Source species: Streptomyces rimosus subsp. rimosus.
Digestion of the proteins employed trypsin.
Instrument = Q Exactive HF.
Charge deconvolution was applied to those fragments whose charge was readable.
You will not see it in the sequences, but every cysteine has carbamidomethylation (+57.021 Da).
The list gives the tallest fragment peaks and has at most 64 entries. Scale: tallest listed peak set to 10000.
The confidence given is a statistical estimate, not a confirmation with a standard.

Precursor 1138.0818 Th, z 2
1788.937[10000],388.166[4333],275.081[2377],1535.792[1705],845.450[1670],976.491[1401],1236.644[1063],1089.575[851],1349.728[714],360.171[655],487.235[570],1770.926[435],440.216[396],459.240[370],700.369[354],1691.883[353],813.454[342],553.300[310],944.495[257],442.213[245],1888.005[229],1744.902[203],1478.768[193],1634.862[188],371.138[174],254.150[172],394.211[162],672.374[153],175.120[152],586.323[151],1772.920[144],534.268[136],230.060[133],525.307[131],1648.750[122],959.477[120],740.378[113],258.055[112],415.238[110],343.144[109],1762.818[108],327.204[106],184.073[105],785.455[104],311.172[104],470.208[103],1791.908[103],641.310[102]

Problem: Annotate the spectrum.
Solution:
- y1, 175.12
- int. VPG, 254.15
- b2-NH3, 258.06
- b2, 275.08
- int. PGVG, 311.17
- int. NLV, 327.20
- a3, 360.17
- b3-NH3, 371.14
- b3, 388.17
- int. PGVGE, 440.22
- a4, 459.24
- b4-NH3, 470.21
- b4, 487.24
- y5, 534.27
- int. PGVGEL, 553.30
- b6, 641.31
- b7, 740.38
- y8, 845.45
- y9, 976.49
- y10, 1089.58
- y11, 1236.64
- y12, 1349.73
- y13, 1478.77
- y14, 1535.79
- y15, 1634.86
- y16, 1691.88
- y17-H2O, 1770.93
- y17, 1788.94
- y18, 1888.01

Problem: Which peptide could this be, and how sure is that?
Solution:
#1 CNLVPGVGELFIMPTLTNSGR, probability 0.99